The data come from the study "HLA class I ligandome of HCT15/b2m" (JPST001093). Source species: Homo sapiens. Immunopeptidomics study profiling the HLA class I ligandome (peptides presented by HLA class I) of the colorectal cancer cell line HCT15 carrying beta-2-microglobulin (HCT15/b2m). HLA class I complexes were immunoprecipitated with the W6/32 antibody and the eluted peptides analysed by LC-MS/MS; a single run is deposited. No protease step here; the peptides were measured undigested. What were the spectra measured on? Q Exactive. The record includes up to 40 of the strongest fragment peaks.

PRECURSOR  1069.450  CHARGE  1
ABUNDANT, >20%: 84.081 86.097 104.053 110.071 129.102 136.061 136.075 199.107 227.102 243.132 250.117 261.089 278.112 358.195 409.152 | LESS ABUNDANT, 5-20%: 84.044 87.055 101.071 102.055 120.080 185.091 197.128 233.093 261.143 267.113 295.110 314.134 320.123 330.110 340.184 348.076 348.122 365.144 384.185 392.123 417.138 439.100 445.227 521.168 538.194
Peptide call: NYMESSPEI
Probability correct: 0.99
Formula: C45H68N10O18S; Theoretical neutral mass: 1068.4434 Da; Share of listed intensity explained: 75%; Protein: Zinc finger BED domain-containing protein 6 (ZBED6, P86452); Organism: Homo sapiens; Precursor neutral mass: 1068.443 Da
Explained peaks: [(84.04, "imm(E-H2O)"), (86.10, "imm(L/I)"), (87.06, "a1"), (102.06, "imm(E)"), (104.05, "imm(M)"), (136.08, "imm(Y)"), (185.09, "SP internal"), (199.11, "PE-CO internal"), (227.10, "PE internal"), (233.09, "ME-CO internal"), (243.13, "y2-H2O"), (250.12, "a2"), (261.09, "ME internal"), (261.14, "y2"), (267.11, "YM-CO internal"), (278.11, "b2"), (295.11, "YM internal"), (314.13, "SPE internal"), (330.11, "MES-H2O internal"), (340.18, "y3-H2O"), (348.12, "MES internal"), (358.20, "y3"), (409.15, "b3"), (445.23, "y4"), (521.17, "b4-NH3"), (538.19, "b4")]